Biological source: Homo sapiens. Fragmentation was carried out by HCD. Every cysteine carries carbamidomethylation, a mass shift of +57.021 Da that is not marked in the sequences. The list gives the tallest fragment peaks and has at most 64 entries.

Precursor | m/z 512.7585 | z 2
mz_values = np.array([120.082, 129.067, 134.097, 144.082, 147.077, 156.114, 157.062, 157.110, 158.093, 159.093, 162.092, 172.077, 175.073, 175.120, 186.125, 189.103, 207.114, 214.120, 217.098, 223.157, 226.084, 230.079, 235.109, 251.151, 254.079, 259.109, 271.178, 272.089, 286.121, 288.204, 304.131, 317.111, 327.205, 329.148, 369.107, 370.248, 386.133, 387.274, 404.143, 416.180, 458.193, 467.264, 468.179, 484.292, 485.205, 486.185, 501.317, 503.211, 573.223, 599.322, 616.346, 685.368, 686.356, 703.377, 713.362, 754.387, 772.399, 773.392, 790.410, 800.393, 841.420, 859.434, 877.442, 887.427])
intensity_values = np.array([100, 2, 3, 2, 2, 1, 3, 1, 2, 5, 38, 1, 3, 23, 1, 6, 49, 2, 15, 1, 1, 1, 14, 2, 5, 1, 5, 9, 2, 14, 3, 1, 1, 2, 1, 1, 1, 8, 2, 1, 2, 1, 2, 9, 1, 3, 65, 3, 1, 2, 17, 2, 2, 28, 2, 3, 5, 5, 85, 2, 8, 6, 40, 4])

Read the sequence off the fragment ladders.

Precursor m/z 512.7585, charge 2+, neutral mass 1023.502 Da.

y series read C-terminus first; origin at water plus a proton (19.018):
y1 175.120: +156.102 = R
y2 288.204: +113.084 = L/I
y3 387.274: +99.070 = V
y4 501.317: +114.043 = N
y5 616.346: +115.029 = D
y6 703.377: +87.031 = S
y7 790.410: +87.033 = S
y8 877.442: +87.032 = S
From the last y ion to the whole peptide (MH+): 147.07 = F

This spectrum was matched to FSSSDNVLR, which has a computed mass of 1023.499 Da. Telling L from I takes more than these masses.

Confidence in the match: 0.99
Explained peaks: 120.08 [F immonium], 147.08 [internal-SS-CO], 157.06 [internal-SS-H2O], 157.11 [y1-H2O], 158.09 [y1-NH3], 175.07 [internal-SS], 175.12 [y1], 186.13 [internal-NV-CO], 207.11 [a2], 214.12 [internal-NV], 217.10 [b2-H2O], 230.08 [internal-DN], 235.11 [b2], 271.18 [y2-NH3], 288.20 [y2], 304.13 [b3-H2O], 317.11 [internal-SDN], 327.21 [internal-NVL], 329.15 [internal-DNV], 370.25 [y3-NH3], 387.27 [y3], 404.14 [internal-SSDN], 416.18 [internal-SDNV], 484.29 [y4-NH3], 501.32 [y4], 599.32 [y5-NH3], 616.35 [y5], 685.37 [y6-H2O], 686.36 [y6-NH3], 703.38 [y6], 772.40 [y7-H2O], 790.41 [y7], 859.43 [y8-H2O], 877.44 [y8]